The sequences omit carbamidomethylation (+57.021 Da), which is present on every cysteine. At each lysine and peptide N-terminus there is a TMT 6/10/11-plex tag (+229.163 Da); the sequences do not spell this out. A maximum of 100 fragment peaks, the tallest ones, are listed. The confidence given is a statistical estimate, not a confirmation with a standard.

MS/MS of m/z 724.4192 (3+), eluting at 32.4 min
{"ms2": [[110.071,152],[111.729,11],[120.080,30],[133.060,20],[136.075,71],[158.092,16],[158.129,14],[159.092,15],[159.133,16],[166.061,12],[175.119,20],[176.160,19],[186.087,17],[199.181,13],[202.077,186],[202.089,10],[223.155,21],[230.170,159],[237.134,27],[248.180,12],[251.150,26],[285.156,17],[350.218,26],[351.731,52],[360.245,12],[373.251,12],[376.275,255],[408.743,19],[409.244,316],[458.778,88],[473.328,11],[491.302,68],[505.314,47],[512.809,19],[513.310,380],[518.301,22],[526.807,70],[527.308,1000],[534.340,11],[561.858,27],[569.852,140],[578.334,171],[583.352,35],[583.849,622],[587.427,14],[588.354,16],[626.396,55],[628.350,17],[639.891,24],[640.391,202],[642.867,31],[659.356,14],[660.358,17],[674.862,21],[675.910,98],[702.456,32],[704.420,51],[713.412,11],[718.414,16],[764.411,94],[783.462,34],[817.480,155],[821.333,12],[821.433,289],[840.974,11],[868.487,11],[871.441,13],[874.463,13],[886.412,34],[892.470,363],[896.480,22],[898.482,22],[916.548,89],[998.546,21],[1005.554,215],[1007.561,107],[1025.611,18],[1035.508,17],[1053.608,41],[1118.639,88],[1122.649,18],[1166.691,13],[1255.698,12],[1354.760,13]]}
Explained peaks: y1 +K 376.28; y2 +D 491.30; y3 +S 578.33; y4 +W 764.41; y5 +G 821.43; y6 +A 892.47; y7 +I 1005.55; y8 +L 1118.64; y9 +H 1255.70; y9^2 628.35; y10 +V 1354.76; b1 +K 587.43; b2 +N(deam) 702.46; b2^2 351.73; b3 +D 817.48; b3^2 409.24; b4 +V 916.55; b4^2 458.78; b5 +H 1053.61; b5^2 527.31; b6 +L 1166.69; b6^2 583.85; b7^2 +I 640.39; b8^2 +A 675.91; b9^2 +G 704.42; b11^2 +WS 840.97; b12^2 +D 898.48; y6-H2O 874.46; b5-H2O^2 518.30; a5 1025.61; precursor-H2O^3 718.41; HL-CO internal 223.16; VH internal 237.13; HL internal 251.15; VHL internal 350.22; Imm-H 110.07; Imm-W 159.09; intact tag 230.17
Top candidate: KN(deam)DVHLIAGWSDK
Confidence: confident, 99%
Modifications: deamidation on N2 | Calculated monoisotopic mass: 2170.2355 Da | Precursor mass error: +0.1 ppm | Share of listed intensity explained: 74% | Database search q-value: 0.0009 | Measured neutral mass: 2170.236 Da

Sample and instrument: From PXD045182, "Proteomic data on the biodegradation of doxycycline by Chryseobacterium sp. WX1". Species: Chryseobacterium sp. P567. Conditions of this sample: strain: WX1; material: cells; time: 24 h; medium: doxycycline degradation medium. Proteins were subjected to digestion with trypsin. Peptides were fragmented with HCD and the spectra were recorded on Orbitrap Exploris 480.